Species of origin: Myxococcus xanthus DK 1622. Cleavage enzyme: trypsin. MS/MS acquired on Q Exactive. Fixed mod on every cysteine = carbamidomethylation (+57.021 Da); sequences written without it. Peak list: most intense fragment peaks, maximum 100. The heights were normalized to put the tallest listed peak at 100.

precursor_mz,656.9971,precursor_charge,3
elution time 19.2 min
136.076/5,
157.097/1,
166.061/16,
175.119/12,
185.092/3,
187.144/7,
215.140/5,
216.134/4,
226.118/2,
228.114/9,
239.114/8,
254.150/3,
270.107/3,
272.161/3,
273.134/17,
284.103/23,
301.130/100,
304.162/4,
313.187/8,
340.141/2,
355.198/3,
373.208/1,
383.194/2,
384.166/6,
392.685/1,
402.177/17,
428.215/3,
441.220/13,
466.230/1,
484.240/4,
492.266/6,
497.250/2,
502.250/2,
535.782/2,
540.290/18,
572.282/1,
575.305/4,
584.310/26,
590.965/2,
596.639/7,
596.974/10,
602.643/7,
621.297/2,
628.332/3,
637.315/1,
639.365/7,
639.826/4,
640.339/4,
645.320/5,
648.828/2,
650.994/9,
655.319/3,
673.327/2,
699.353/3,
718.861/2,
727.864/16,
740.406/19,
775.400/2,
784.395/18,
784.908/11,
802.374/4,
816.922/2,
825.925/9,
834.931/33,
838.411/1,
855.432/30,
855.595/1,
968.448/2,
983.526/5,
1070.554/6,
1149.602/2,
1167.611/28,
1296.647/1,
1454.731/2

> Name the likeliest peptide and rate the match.
YHTLGTEPSKDTVVHER (confident, 99%)

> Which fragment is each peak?
y1 = 175.119, y2 = 304.162, y3 = 441.220, y4 = 540.290, y6 = 740.406, y7 = 855.432, y7 2+ = 428.215, y8 = 983.526, y8 2+ = 492.266, y9 = 1070.554, y9 2+ = 535.782, y10 = 1167.611, y10 2+ = 584.310, y11 = 1296.647, y11 2+ = 648.828, y12 2+ = 699.353, y13 = 1454.731, y13 2+ = 727.864, y15 2+ = 834.931, y16 3+ = 602.643, b2 = 301.130, b3 = 402.177, b5 = 572.282, b6 = 673.327, b7 = 802.374, y7-NH3 = 838.411, y10-H2O = 1149.602, y10-H2O 2+ = 575.305, y11-H2O 2+ = 639.826, y13-H2O 2+ = 718.861, y14-H2O 2+ = 775.400, y15-H2O 2+ = 825.925, b3-H2O = 384.166, b4-H2O = 497.250, b6-H2O = 655.319, b7-H2O 2+ = 392.685, b9-H2O = 968.448, a2 = 273.134, prec-H2O 3+ = 650.994, PS-CO internal = 157.097, PS internal = 185.092, TL-CO internal = 187.144, TL internal = 215.140, SK internal = 216.134, HT internal = 239.114, TLG-H2O internal = 254.150, TLG internal = 272.161, PSK internal = 313.187, TLGT internal = 373.208, PSKDTV internal = 628.332, imm. Y = 136.076